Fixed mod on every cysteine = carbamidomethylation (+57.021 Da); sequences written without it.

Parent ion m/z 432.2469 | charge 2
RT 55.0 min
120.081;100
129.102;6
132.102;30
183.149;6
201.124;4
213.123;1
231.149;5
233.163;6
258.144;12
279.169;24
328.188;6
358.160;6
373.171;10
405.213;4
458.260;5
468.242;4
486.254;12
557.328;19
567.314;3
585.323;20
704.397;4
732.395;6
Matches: {"KEDLVFI": "confident"}
Modified residues: none; Precursor error: -0.9 ppm; Intensity explained: 89%; Backbone bonds with an ion: 5 of 6; Order not fixed by the main ion series: K1-E2
Ions assigned:
* 120.08 = imm(F)
* 132.10 = y1
* 258.14 = b2
* 279.17 = y2
* 328.19 = internal-DLV
* 358.16 = internal-EDL
* 373.17 = b3
* 458.26 = a4
* 468.24 = b4-H2O
* 486.25 = b4
* 557.33 = a5
* 567.31 = b5-H2O
* 585.32 = b5
* 704.40 = a6
* 732.40 = b6

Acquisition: The sample analysed here came from Homo sapiens. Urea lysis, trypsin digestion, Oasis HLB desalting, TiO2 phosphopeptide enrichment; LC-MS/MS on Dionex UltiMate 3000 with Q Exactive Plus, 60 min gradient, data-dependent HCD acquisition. Sample conditions: material: cancer cell line. Protease for the digest: trypsin. The spectra were recorded on Q Exactive Plus.